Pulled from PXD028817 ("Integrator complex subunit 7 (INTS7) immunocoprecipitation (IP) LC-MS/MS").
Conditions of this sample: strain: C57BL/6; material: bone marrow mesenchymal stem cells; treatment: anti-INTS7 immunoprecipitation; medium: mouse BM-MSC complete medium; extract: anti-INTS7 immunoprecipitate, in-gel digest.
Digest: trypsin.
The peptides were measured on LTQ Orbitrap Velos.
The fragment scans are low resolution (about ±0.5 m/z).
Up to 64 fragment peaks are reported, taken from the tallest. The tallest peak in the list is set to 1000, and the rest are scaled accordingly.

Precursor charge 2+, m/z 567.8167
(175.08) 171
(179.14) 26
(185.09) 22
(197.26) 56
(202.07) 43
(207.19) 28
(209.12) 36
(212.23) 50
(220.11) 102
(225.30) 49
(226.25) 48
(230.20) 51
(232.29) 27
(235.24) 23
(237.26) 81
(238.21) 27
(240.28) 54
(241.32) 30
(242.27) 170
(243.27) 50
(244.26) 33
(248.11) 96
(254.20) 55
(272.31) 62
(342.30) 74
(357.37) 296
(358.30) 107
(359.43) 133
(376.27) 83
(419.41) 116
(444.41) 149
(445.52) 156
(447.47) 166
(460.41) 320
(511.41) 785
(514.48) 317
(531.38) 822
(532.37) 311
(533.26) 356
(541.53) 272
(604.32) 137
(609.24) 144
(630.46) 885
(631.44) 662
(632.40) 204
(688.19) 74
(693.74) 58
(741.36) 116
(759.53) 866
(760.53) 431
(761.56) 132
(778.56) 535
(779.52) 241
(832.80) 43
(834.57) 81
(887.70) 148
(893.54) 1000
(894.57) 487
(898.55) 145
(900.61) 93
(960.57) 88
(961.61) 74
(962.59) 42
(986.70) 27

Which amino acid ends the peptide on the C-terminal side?
It is arginine (R).

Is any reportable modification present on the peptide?
No, none.

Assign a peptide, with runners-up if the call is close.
{"IKDFGEAAKR": "99%"}

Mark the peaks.
893.54 (y8), 511.41 (y9 2+), 631.44 (y6), 778.56 (y7), 894.57 (y8 iso1), 357.37 (b3), 779.52 (y7 iso1), 632.40 (y6 iso1), 175.08 (y1), 242.27 (b2), 447.47 (y8 2+), 445.52 (y4), 960.57 (b9), 225.30 (b2-NH3)

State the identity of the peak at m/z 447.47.
m/z: 447.47 | Ion: y8 2+ | Description: the last 8 residues (DFGEAAKR), charge 2+

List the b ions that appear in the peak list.
b2, b3 and b9.

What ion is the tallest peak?
That peak, m/z 893.54, is y8: the last 8 residues (DFGEAAKR), charge 1+.